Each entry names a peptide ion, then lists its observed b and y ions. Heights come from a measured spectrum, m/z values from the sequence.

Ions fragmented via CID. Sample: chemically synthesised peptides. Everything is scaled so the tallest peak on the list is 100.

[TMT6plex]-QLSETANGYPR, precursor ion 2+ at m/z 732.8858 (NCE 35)
272.172(6.1) "y2"
303.653(1.0) "y5^2"
358.229(45.5) "b1"
435.235(4.0) "y3"
471.313(28.3) "b2"
492.257(100.0) "y4"
497.733(2.0) "y9^2"
558.345(13.1) "b3"
606.299(7.1) "y5"
677.337(10.1) "y6"
687.387(39.4) "b4"
778.384(34.4) "y7"
788.435(16.2) "b5"
859.472(17.2) "b6"
907.427(14.1) "y8"
973.515(12.1) "b7"
994.459(46.5) "y9"
1030.537(23.2) "b8"
1107.543(47.5) "y10"
1193.600(31.3) "b9"
1290.653(10.1) "b10"

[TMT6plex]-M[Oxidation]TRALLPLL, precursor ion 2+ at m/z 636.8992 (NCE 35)
245.186(4.8) "y2"
342.239(52.4) "y3"
353.199(1.6) "b4^2"
377.206(11.1) "b1"
409.741(7.9) "b5^2"
455.323(7.9) "y4"
466.283(36.5) "b6^2"
514.810(34.9) "b7^2"
571.352(100.0) "b8^2"
795.545(20.6) "y7"
818.476(11.1) "b5"
896.593(14.3) "y8"
931.560(87.3) "b6"
1141.696(3.2) "b8"

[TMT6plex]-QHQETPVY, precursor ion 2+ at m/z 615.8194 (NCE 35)
281.150(2.0) "y2"
358.229(2.0) "b1"
376.698(4.0) "b4^2"
378.202(24.0) "y3"
427.222(20.0) "b5^2"
437.209(3.0) "y7^2"
475.748(13.0) "b6^2"
479.250(8.0) "y4"
495.288(6.0) "b2"
525.282(100.0) "b7^2"
623.346(3.0) "b3"
736.351(2.0) "y6"
752.389(11.0) "b4"
853.437(57.0) "b5"
873.410(1.0) "y7"

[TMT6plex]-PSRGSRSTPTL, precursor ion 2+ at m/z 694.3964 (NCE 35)
330.202(8.8) "y3"
414.255(14.7) "b2"
431.250(2.9) "y4"
435.759(17.7) "b6^2"
479.275(5.9) "b7^2"
487.773(11.8) "y9^2"
529.799(8.8) "b8^2"
570.356(14.7) "b3"
578.325(2.9) "b9^2"
627.378(2.9) "b4"
628.849(100.0) "b10^2"
674.383(20.6) "y6"
818.437(17.7) "y8"
870.511(2.9) "b6"

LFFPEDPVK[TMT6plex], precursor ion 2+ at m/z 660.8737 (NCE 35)
261.160(13.0) "b2"
344.216(2.0) "y4^2"
376.276(28.0) "y1"
408.228(14.0) "b3"
457.263(100.0) "y6^2"
475.344(76.0) "y2"
505.281(5.0) "b4"
530.797(71.0) "y7^2"
572.397(50.0) "y3"
604.332(7.0) "y8^2"
634.324(9.0) "b5"
687.424(9.0) "y4"
749.350(22.0) "b6"
816.466(4.0) "y5"
846.403(84.0) "b7"
913.519(50.0) "y6"
945.472(21.0) "b8"
1060.588(8.0) "y7"

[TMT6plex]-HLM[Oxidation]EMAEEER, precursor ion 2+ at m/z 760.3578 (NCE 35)
304.162(100.0) "y2"
367.229(100.0) "b1"
433.204(50.0) "y3"
480.313(50.0) "b2"
633.284(50.0) "y5"
673.302(50.0) "b9^2"
1087.511(50.0) "b7"
1153.486(100.0) "y9"
1216.554(100.0) "b8"
1345.597(50.0) "b9"

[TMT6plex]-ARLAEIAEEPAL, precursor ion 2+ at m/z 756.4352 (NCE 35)
300.192(17.0) "y3"
301.207(5.0) "b1"
429.234(2.0) "y4"
442.282(3.0) "b6^2"
457.308(3.0) "b2"
477.800(7.0) "b7^2"
542.322(15.0) "b8^2"
570.393(2.0) "b3"
606.843(85.0) "b9^2"
629.314(15.0) "y6"
641.430(6.0) "b4"
655.369(40.0) "b10^2"
690.888(100.0) "b11^2"
742.398(5.0) "y7"
770.472(7.0) "b5"
883.556(9.0) "b6"
954.593(9.0) "b7"
1055.562(2.0) "y10"
1083.636(16.0) "b8"
1211.663(1.0) "y11"
1212.679(49.0) "b9"

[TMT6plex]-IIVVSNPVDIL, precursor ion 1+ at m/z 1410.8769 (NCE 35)
456.338(26.0) "b2"
555.407(40.0) "b3"
556.334(27.0) "y5"
654.475(47.0) "b4"
670.377(2.0) "y6"
741.507(29.0) "b5"
757.409(8.0) "y7"
855.550(69.0) "b6"
856.477(100.0) "y8"
952.603(9.0) "b7"
955.546(6.0) "y9"
1051.671(28.0) "b8"
1068.630(29.0) "y10"
1166.698(82.0) "b9"
1279.782(61.0) "b10"

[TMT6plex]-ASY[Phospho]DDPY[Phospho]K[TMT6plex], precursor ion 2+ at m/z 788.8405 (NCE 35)
301.207(2.0) "b1"
376.276(6.0) "y1"
619.305(2.0) "y2"
716.358(100.0) "y3"
746.296(25.0) "b4"
831.385(16.0) "y4"
861.323(92.0) "b5"
946.412(1.0) "y5"
1201.405(2.0) "b7"
1276.474(2.0) "y7"

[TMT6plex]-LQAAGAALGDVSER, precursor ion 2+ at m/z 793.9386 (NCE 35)
304.162(1.0) "y2"
343.254(21.0) "b1"
391.194(4.0) "y3"
471.313(29.0) "b2"
490.262(97.0) "y4"
542.350(26.0) "b3"
605.289(4.0) "y5"
613.387(30.0) "b4"
662.310(12.0) "y6"
670.409(15.0) "b5"
741.446(28.0) "b6"
775.394(10.0) "y7"
812.483(27.0) "b7"
846.432(13.0) "y8"
917.469(7.0) "y9"
925.567(22.0) "b8"
974.490(34.0) "y10"
982.588(5.0) "b9"
1045.527(30.0) "y11"
1097.615(100.0) "b10"
1116.564(30.0) "y12"
1196.684(12.0) "b11"
1244.623(32.0) "y13"
1283.716(4.0) "b12"
1412.758(14.0) "b13"

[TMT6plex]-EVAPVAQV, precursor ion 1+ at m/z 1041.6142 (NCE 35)
317.182(1.0) "y3"
359.213(28.0) "b1"
458.281(46.0) "b2"
513.303(17.0) "y5"
529.318(100.0) "b3"
584.340(8.0) "y6"
626.371(12.0) "b4"
683.409(2.0) "y7"
725.440(38.0) "b5"
796.477(34.0) "b6"
924.535(21.0) "b7"

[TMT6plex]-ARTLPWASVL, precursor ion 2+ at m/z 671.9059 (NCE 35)
231.170(2.0) "y2"
301.207(2.0) "b1"
384.750(3.0) "b5^2"
457.308(4.0) "b2"
477.790(11.0) "b6^2"
513.308(24.0) "b7^2"
521.806(2.0) "y9^2"
556.824(100.0) "b8^2"
558.356(20.0) "b3"
575.319(3.0) "y5"
606.359(60.0) "b9^2"
768.493(3.0) "b5"
785.456(3.0) "y7"
886.503(2.0) "y8"
954.572(8.0) "b6"
1025.609(12.0) "b7"
1042.604(1.0) "y9"
1112.641(14.0) "b8"
1211.710(1.0) "b9"

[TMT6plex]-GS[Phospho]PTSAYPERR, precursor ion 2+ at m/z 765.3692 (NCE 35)
287.192(15.0) "b1"
331.220(68.0) "y2"
360.693(2.0) "y5^2"
439.728(4.0) "y7^2"
454.190(43.0) "b2"
460.263(9.0) "y3"
490.251(7.0) "y8^2"
551.243(5.0) "b3"
557.315(64.0) "y4"
622.277(9.0) "y10^2"
652.290(31.0) "b4"
678.313(36.0) "b10^2"
720.379(56.0) "y5"
739.323(23.0) "b5"
791.416(36.0) "y6"
810.360(9.0) "b6"
878.448(28.0) "y7"
973.423(68.0) "b7"
979.496(4.0) "y8"
1070.476(5.0) "b8"
1076.548(100.0) "y9"
1199.518(76.0) "b9"
1243.547(10.0) "y10"
1355.619(63.0) "b10"